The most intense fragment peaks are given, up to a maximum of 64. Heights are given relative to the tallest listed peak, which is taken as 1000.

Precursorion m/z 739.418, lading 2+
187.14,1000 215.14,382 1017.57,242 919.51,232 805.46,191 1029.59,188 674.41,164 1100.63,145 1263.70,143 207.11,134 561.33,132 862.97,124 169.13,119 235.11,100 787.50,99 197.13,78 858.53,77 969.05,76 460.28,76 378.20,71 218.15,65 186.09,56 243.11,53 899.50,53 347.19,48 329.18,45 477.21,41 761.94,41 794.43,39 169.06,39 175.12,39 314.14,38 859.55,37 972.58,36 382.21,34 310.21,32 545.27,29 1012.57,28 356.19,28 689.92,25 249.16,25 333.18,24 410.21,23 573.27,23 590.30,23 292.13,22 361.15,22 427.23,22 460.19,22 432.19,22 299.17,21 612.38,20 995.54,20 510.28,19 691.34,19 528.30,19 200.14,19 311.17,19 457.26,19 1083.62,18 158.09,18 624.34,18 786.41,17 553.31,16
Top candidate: TIYAGNAILTLEAK
How sure: 0.99
Mods: none
Formula: C67H112N16O21
Explained intensity: 65%
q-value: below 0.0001
Protein match: Electron transfer flavoprotein subunit alpha (A0A8R2LUX5)
Protein's organism: Bombyx mori
Neutral mass: 1476.821 Da
Interpreted peaks:
- 187.14: a(2)
- 215.14: b(2)
- 1029.59: y(10)
- 674.41: y(6)
- 1100.63: y(11)
- 1263.70: y(12)
- 207.11: int YA-CO
- 561.33: y(5)
- 235.11: int YA
- 787.50: y(7)
- 197.13: b(2)-H2O
- 858.53: y(8)
- 460.28: y(4)
- 378.20: b(3)
- 218.15: y(2)
- 186.09: int NA
- 243.11: int AGN
- 899.50: b(9)-H2O
- 347.19: y(3)
- 329.18: y(3)-H2O
- 972.58: y(9)
- 1012.57: y(10)-NH3
- 356.19: int GNAI
- 292.13: int YAG
- 299.17: int NAI
- 691.34: b(7)
- 200.14: y(2)-H2O
- 158.09: int NA-CO
- 786.41: b(8)-H2O

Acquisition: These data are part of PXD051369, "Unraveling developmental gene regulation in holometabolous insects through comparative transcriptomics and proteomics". Sample source (organism): Bombyx mori. Recorded for this sample: material: whole animal; time: pupa, day 3 post-pupation; stage: pupa. Digestion protease: trypsin. MS2 spectra: HCD, acquired on Orbitrap Exploris 480.